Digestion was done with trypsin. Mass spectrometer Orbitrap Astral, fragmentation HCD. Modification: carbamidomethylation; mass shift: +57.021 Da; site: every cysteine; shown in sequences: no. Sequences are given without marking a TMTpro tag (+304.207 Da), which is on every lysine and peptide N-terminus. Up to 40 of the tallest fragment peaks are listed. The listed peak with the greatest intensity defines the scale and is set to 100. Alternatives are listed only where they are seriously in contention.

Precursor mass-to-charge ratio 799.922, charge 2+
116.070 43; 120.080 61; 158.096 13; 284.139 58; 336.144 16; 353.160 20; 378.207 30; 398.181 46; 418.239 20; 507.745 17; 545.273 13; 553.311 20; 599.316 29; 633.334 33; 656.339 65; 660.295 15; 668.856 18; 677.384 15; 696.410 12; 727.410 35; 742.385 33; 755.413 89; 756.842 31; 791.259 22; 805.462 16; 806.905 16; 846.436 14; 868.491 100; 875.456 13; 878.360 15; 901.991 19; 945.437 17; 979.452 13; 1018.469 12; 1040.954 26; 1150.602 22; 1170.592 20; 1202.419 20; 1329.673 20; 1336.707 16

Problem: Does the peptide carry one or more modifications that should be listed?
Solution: No modifications to list.

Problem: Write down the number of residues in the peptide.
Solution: It contains 11 residues.

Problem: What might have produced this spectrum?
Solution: MYGVLPWNAFP - very high

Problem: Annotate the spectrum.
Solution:
116.070  y1
120.080  immonium F
398.181  int(PWN)
599.316  b2
656.339  b3
727.410  a4
755.413  b4
868.491  b5
1336.707  b9

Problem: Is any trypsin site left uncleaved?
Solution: No.

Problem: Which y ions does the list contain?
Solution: y1.